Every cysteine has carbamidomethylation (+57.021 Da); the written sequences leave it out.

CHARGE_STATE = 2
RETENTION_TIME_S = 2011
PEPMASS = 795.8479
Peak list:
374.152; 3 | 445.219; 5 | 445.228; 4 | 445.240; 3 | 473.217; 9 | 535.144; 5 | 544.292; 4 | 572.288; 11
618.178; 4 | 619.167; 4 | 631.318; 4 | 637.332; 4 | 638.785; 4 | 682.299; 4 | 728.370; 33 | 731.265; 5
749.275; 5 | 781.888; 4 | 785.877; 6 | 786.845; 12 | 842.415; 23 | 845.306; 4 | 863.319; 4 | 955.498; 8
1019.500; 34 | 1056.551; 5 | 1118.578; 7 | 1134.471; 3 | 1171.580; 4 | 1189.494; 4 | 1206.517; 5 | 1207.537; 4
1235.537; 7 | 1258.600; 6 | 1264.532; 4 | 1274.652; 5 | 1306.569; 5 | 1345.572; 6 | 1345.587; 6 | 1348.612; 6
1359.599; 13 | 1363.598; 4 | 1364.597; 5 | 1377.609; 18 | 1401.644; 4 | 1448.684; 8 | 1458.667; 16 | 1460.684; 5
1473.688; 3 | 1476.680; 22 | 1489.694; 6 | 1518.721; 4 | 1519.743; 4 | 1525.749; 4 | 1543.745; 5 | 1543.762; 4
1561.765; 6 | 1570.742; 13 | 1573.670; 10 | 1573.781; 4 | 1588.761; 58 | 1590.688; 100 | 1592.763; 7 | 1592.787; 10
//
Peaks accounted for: precursor 1590.688, y_6 728.370, y_7 842.415, precursor-H2O²⁺ 786.845, y_8 955.498, y_11 1258.600, b_7 749.275, b_7-H2O 731.265, b_5 535.144, y_9 1056.551, b_8 863.319, b_8-H2O 845.306, b_6-H2O 618.178, y_10 1171.580, y_5 631.318, b_6-NH3 619.167, y_4 445.240
Top candidate: CN[+0.9840]GSDTINPWSNPK [near certain, 98%]
Formula: C66H99N19O25S
Precursor error: +2.0 ppm
Intensity explained: 37%
Bond coverage: 8 of 13
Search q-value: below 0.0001
Stretches of unproven order: C1-G3, S11-K14

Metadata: Sample source (organism): Chryseobacterium nematophagum. Recorded for this sample: material: culture supernatant (secreted proteins); genotype: wild type; time: overnight culture; extract: TCA precipitation. Digested with trypsin. The mass spectrometer was timsTOF HT.